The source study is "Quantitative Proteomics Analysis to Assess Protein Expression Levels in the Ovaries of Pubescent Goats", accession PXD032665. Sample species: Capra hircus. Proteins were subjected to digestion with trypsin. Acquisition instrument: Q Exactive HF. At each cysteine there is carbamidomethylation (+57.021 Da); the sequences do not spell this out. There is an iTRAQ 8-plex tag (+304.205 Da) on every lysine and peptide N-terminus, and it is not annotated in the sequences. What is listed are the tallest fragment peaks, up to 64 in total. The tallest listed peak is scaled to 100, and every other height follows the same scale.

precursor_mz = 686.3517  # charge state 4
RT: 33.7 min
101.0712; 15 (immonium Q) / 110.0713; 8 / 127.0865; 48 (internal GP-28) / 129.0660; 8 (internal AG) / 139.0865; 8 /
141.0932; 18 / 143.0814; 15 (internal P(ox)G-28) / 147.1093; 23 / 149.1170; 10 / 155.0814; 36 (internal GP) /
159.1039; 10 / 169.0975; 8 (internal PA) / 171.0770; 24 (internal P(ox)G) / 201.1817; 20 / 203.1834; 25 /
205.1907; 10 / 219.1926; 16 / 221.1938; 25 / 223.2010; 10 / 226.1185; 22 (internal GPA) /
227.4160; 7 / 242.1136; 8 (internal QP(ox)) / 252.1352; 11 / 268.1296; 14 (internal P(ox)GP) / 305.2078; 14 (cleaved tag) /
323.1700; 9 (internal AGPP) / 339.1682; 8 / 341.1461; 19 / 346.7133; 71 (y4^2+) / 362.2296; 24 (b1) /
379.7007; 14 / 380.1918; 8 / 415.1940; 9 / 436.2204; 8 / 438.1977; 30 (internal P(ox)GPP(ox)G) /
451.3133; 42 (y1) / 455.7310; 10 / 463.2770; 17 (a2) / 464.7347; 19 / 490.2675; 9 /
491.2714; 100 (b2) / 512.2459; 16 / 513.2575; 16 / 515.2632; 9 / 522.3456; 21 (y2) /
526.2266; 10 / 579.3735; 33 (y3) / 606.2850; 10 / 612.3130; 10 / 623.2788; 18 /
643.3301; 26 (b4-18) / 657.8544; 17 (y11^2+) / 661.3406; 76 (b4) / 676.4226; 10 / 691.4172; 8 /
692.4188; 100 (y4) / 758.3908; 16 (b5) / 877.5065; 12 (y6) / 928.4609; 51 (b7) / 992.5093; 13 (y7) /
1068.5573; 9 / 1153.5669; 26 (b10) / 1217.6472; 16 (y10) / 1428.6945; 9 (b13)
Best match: GEP(ox)GPP(ox)GPAGFAGPPGADGQP(ox)GAK [75%]